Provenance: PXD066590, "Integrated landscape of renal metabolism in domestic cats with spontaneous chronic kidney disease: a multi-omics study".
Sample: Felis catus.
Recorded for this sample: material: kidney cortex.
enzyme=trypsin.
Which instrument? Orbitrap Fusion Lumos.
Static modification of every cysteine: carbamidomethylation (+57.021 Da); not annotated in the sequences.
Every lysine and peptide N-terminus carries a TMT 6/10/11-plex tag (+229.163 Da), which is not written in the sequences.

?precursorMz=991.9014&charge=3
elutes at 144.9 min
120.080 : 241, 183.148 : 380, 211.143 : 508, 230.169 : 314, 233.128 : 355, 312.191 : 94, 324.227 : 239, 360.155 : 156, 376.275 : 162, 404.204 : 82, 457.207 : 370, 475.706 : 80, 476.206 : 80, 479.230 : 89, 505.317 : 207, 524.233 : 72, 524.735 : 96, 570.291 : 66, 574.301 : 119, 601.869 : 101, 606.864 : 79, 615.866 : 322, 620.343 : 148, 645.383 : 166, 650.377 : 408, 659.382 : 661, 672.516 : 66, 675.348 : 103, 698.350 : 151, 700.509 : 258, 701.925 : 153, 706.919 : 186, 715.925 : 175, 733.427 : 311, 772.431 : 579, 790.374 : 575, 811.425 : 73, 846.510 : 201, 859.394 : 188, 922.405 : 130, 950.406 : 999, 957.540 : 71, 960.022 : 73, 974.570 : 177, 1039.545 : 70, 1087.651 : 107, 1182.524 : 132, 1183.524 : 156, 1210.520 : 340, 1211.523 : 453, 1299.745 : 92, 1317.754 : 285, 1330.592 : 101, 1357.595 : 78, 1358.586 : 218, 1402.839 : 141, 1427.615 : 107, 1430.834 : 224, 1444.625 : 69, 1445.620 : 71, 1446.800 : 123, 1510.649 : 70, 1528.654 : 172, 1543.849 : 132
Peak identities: y1 +K 376.28 | y2 +E 505.32 | y3 +D 620.34 | y4 +I 733.43 | y5 +I 846.51 | y6 +Q 974.57 | y7 +I 1087.65 | y10 +PFD 1446.80 | y11 +P 1543.85 | y11++ 772.43 | b2 +IK 700.51 | b8++ 615.87 | b9 +S 1317.75 | b9++ 659.38 | b10 +I 1430.83 | b10++ 715.93 | y6-NH3 957.54 | b8-H2O++ 606.86 | b9-H2O 1299.75 | b9-H2O++ 650.38 | b10-H2O++ 706.92 | a2 672.52 | a10 1402.84 | int. PFD 360.16 | int. PPFD 457.21 | int. PPFDI 570.29 | int. PPFDIQ 698.35 | imm. F 120.08 | whole tag 230.17
Leading candidate: IKPGSMGTSIPPFDIQIIDEK (secure, 99%)
Molecular formula: C127[13C]12H228N27[15N]3O38S
Monoisotopic mass: 2972.6865 Da
Precursor error: -1.4 ppm
Explained intensity: 49%
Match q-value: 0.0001
Order not fixed by the main ion series: I1-K2, P3-T8, P12-D14